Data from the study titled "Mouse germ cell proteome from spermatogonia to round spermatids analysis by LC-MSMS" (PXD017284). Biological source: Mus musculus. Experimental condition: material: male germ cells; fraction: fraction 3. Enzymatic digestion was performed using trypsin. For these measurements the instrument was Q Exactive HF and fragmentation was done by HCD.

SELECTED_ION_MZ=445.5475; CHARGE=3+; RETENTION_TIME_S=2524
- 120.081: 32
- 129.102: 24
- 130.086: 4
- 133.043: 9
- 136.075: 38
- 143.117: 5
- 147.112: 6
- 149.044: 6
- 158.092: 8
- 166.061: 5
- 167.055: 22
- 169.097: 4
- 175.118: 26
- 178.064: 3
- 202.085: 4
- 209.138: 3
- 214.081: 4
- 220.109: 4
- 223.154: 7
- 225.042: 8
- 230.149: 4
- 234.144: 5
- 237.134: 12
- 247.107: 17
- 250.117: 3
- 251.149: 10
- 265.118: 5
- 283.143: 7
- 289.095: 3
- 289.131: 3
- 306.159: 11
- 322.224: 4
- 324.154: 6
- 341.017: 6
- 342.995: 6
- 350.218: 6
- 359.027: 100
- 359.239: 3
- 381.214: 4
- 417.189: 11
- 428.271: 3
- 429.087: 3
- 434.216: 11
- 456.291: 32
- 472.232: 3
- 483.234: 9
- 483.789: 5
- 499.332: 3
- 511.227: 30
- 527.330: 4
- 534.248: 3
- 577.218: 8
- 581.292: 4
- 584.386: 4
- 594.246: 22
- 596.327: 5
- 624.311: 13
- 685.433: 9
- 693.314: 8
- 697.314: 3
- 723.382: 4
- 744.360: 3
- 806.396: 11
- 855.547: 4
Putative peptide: EYVHLVC(cam)QMR [very strong]
PTMs: carbamidomethylation on C7; Calculated monoisotopic mass: 1333.6271 Da; Precursor mass error: -4.8 ppm; Share of listed intensity explained: 35%; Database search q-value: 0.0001; Protein: E3 ubiquitin-protein ligase HUWE1 (Huwe1, Q7TMY8); Species: Mus musculus; Observed mass: 1333.621 Da; Residues the ladder does not order: E1-V3
Fragment matches: 133.043 = C(cam) immonium | 136.075 = Y immonium | 158.092 = y1-17 | 175.118 = y1 | 265.118 = a2 | 289.131 = y2-17 | 306.159 = y2 | 350.218 = internal-VHL | 417.189 = y3-17 | 434.216 = y3 | 472.232 = y7^2 | 511.227 = b4-18 | 577.218 = y4-17 | 594.246 = y4 | 624.311 = b5-18 | 693.314 = y5 | 723.382 = b6-18 | 806.396 = y6